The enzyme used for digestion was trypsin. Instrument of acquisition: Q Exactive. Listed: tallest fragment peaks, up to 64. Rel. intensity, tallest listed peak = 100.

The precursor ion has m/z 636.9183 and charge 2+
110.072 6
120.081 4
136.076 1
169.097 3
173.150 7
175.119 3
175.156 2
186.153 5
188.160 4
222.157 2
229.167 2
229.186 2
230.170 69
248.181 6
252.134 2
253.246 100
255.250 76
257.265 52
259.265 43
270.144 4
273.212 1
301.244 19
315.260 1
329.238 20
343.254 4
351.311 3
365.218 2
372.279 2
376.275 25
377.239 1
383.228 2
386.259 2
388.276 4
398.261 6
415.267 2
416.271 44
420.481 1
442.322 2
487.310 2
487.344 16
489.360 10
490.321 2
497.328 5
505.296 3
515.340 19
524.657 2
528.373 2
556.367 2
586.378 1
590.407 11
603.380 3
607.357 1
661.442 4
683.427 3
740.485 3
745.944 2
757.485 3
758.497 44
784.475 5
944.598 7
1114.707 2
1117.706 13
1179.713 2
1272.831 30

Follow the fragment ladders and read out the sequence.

For the precursor at m/z 636.9183 in charge state 2+, the neutral mass is 1271.822 Da.

Start at 19.018 (water plus a proton) and follow the y series from the C-terminus:
y1 376.275: +357.257 = K(+229.16)
y2 489.360: +113.085 = L/I
y3 590.407: +101.047 = T
y4 661.442: +71.035 = A
y5 758.497: +97.055 = P
y7 944.598: +186.101 = possibly S + V
Step from the last y ion to MH+: 328.23 = V with the terminal +229.16

From a start of one proton (1.007), the b ions read from the N-terminal end:
b1 329.238: +328.231 = V with the terminal +229.16
b2 416.271: +87.033 = S
b3 515.340: +99.069 = V
b5 683.427: +168.087 = possibly A + P
b6 784.475: +101.048 = T
(MH+ - H2O) less the final b ion: 470.34 = possibly K(+229.16) + L/I

The spectrum is assigned to (tmt)-VSVPATLK(tmt), calculated mass 1271.822 Da. The steps do not tell L from I, so the letters chosen there are not shown by the ladders.

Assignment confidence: 0.99
Ions assigned: intact tag 230.17 | int PAT-H2O 252.13 | int PAT 270.14 | a1 301.24 | b1 329.24 | y1 376.28 | int PATL 383.23 | a2 388.28 | b2-H2O 398.26 | b2 416.27 | a3 487.34 | y2 489.36 | b3-H2O 497.33 | b3 515.34 | y3 590.41 | y4 661.44 | b5 683.43 | y5-H2O 740.49 | y5 758.50 | b6 784.48 | y7 944.60 | precursor 1272.83